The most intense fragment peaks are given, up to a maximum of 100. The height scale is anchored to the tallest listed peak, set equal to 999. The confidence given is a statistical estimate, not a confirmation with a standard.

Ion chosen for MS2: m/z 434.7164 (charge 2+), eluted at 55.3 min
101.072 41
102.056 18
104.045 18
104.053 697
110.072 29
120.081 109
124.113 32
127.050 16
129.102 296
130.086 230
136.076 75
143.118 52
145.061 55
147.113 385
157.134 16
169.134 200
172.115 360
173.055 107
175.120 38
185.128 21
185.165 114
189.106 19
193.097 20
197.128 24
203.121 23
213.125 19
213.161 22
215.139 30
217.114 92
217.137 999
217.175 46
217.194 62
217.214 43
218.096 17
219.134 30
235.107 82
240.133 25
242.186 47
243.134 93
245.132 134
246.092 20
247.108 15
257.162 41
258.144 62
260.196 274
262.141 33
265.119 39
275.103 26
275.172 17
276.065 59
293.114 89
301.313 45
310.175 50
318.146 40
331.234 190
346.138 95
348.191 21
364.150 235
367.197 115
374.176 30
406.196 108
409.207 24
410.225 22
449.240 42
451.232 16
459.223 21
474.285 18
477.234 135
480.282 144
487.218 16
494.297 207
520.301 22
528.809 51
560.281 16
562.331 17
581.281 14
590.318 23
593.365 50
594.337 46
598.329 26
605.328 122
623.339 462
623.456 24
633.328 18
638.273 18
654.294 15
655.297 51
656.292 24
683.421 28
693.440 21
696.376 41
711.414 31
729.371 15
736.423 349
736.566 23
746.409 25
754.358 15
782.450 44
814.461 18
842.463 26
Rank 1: DGCILGYK, near certain, 99%
Chemical formula: C38H61N9O12S
Mass error: +2.5 ppm
Cleavages seen: 6 of 7
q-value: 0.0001
Protein: Sortilin (Sort1, Q6PHU5)
Position in protein: 630-637
Taxon: Mus musculus
Neutral mass: 867.418 Da
Peak assignments: y1-H2O (129.10), y1-NH3 (130.09), imm(Y) (136.08), a2 (145.06), y1 (147.11), b2 (173.06), b3 (276.07), y2 (310.18), y3 (367.20), y4 (480.28), y5 (593.37), y6 (696.38)

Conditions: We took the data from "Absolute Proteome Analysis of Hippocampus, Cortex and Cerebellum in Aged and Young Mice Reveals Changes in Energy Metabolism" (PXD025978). This sample is of Mus musculus origin. Conditions of this sample: strain: C57BL/10J; extract: SDS lysate, MED FASP LysC and trypsin digest. Peptides were generated by digestion with trypsin. MS instrument: Q Exactive HF | fragmentation: HCD.